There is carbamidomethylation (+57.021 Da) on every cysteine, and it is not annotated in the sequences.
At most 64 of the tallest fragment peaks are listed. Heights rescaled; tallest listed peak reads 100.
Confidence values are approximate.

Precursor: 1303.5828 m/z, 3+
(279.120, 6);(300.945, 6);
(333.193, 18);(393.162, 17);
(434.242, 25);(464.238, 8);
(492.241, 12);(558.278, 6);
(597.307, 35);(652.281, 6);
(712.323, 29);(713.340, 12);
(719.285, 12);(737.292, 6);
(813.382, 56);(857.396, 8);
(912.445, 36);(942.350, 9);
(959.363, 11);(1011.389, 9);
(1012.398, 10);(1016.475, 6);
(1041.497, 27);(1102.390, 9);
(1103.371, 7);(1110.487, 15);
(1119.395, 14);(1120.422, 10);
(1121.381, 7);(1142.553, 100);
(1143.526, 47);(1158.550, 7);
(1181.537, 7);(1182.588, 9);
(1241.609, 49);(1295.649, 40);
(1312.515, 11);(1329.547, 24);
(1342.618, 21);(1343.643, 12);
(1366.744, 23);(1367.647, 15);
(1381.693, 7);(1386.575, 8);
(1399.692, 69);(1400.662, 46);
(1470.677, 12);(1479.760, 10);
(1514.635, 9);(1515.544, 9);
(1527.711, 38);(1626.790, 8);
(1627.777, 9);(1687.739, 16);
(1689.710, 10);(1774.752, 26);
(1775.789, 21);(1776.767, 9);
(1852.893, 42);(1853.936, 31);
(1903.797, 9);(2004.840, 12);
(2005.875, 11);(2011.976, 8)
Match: FMNVCFCCPIGQGYGLTESCGAGTVTEVTDYTTGR (0.99)
Molecular formula: C164H250N44O57S5
Intensity explained: 54%
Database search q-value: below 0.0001
Peak labels:
| m/z | ion |
|---|---|
| 279.12 | b_2 |
| 333.19 | y_3 |
| 393.16 | b_3 |
| 434.24 | y_4 |
| 464.24 | a_4 |
| 492.24 | b_4 |
| 597.31 | y_5 |
| 712.32 | y_6 |
| 813.38 | y_7 |
| 912.45 | y_8 |
| 942.35 | b_7-NH3 |
| 959.36 | b_7 |
| 1041.50 | y_9 |
| 1102.39 | b_8-NH3 |
| 1119.40 | b_8 |
| 1142.55 | y_10 |
| 1241.61 | y_11 |
| 1312.52 | b_10-NH3 |
| 1329.55 | b_10 |
| 1381.69 | y_13-H2O |
| 1386.58 | b_11 |
| 1399.69 | y_13 |
| 1514.64 | b_12 |
| 1527.71 | y_15 |
| 1687.74 | y_16 |
| 2005.88 | b_17 |

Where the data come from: Source species: Homo sapiens. Conditions of this sample: strain: HK-2; material: cells. The proteins underwent trypsin digestion. Instrument: Q Exactive, HCD.